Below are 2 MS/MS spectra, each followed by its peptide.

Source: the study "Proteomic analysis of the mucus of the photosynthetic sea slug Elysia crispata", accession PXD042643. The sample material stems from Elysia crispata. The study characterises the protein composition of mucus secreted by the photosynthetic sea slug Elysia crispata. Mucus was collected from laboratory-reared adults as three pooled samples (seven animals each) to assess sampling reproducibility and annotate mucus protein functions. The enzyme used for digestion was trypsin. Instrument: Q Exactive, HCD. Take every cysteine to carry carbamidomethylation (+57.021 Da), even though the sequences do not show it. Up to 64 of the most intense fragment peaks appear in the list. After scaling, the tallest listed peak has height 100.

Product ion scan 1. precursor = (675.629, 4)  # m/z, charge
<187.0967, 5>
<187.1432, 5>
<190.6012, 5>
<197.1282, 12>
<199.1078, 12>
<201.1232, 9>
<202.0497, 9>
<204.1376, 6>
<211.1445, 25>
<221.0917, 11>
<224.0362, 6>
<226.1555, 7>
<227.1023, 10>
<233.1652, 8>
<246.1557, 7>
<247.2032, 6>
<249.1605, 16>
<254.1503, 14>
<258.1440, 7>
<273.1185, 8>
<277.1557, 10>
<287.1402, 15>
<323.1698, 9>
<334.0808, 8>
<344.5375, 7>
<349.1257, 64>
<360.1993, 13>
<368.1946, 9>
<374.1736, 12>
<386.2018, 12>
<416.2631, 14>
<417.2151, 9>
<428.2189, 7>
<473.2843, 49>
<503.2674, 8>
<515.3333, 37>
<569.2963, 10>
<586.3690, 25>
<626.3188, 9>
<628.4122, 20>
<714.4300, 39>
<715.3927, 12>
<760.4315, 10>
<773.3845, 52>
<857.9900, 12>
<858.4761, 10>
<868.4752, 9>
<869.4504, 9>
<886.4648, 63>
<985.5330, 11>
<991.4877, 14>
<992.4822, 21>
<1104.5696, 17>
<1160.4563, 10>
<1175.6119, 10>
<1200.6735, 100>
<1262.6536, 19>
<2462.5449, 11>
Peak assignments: 199.1078 = internal PE-CO, 201.1232 = internal SL, 226.1555 = b2, 227.1023 = internal PE, 246.1557 = y2, 273.1185 = internal GGAS, 323.1698 = b3-H2O, 360.1993 = y3, 374.1736 = internal PEF, 473.2843 = y4, 569.2963 = b5, 586.3690 = y5, 626.3188 = b6, 714.4300 = y6, 773.3845 = b7, 858.4761 = a8, 869.4504 = b8-NH3, 886.4648 = b8, 985.5330 = b9, 1200.6735 = y10
Ranking: {"KPDIDGFLVGGASLKPEFIQIINAR isolated at M+1": 0.99}

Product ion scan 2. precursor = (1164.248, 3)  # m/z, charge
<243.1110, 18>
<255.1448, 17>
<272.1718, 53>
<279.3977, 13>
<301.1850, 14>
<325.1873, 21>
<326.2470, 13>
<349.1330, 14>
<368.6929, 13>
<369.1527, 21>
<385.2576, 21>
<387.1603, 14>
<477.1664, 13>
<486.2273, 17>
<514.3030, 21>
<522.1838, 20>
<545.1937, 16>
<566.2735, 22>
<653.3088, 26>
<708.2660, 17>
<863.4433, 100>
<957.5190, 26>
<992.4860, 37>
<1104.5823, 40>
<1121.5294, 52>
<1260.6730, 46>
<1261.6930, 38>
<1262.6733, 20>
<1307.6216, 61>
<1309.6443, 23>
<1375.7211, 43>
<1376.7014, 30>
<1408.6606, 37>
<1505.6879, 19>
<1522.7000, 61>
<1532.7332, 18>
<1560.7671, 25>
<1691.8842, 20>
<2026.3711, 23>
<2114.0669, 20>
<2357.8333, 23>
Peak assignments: 243.1110 = b2, 255.1448 = y2-NH3, 272.1718 = y2, 325.1873 = internal PLN, 369.1527 = b4-H2O, 385.2576 = y3, 387.1603 = b4, 486.2273 = b5, 514.3030 = y4, 957.5190 = y8, 1104.5823 = y9, 1260.6730 = y11, 1375.7211 = y12, 1560.7671 = y14
Ranking: {"NQSGVPVSPFHDIPLNVEGQN(deam)GVFNMVVEIPR": 0.90}